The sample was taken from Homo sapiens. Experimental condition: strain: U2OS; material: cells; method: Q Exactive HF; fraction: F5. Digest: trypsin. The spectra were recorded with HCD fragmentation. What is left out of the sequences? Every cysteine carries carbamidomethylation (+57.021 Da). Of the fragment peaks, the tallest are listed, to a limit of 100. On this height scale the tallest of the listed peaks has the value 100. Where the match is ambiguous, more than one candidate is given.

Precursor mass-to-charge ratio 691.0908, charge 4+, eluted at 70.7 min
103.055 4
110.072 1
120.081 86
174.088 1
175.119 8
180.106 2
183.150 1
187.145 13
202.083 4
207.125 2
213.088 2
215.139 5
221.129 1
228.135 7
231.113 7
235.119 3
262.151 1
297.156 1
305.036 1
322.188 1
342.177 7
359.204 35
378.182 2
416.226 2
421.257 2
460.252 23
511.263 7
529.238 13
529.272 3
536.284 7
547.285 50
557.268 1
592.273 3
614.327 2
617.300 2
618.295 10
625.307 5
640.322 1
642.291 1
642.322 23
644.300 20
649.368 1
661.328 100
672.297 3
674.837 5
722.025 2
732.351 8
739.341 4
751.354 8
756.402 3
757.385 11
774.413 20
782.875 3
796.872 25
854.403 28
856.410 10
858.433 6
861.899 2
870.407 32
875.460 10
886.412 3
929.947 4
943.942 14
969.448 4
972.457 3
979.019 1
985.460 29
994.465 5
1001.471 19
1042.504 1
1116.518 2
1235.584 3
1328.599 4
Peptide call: RENELPDFPHIDEFFTLNSTPSR
Reliability: 0.99
Other contenders: -
Elemental formula: C123H181N33O40 | Calculated mass: 2760.3144 Da | Cleavages seen: 17 of 22 | Source protein: Myb/SANT-like DNA-binding domain-containing protein 4 (MSANTD4, Q8NCY6) | Protein's organism: Homo sapiens
Ion assignments:
* 175.119 = y(1)
* 262.151 = y(2)
* 359.204 = y(3)
* 180.106 = y(3)^2
* 460.252 = y(4)
* 547.285 = y(5)
* 661.328 = y(6)
* 774.413 = y(7)
* 875.460 = y(8)
* 529.238 = b(4)
* 642.322 = b(5)
* 854.403 = b(7)
* 1001.471 = b(8)
* 1235.584 = b(10)
* 618.295 = b(10)^2
* 674.837 = b(11)^2
* 732.351 = b(12)^2
* 796.872 = b(13)^2
* 870.407 = b(14)^2
* 943.942 = b(15)^2
* 994.465 = b(16)^2
* 342.177 = y(3)-NH3
* 529.272 = y(5)-H2O
* 644.300 = y(6)-NH3
* 756.402 = y(7)-H2O
* 757.385 = y(7)-NH3
* 858.433 = y(8)-NH3
* 861.899 = b(14)-NH3^2
* 985.460 = b(16)-H2O^2
* 614.327 = a(5)
* 174.088 = int(NS-CO)
* 187.145 = int(TL-CO)
* 202.083 = int(NS)
* 207.125 = int(PH-CO)
* 213.088 = int(PD)
* 215.139 = int(TL)
* 228.135 = int(LN)
* 235.119 = int(PH)
* 592.273 = int(PHIDE)
* 739.341 = int(PHIDEF)
* 110.072 = immonium H
* 120.081 = immonium F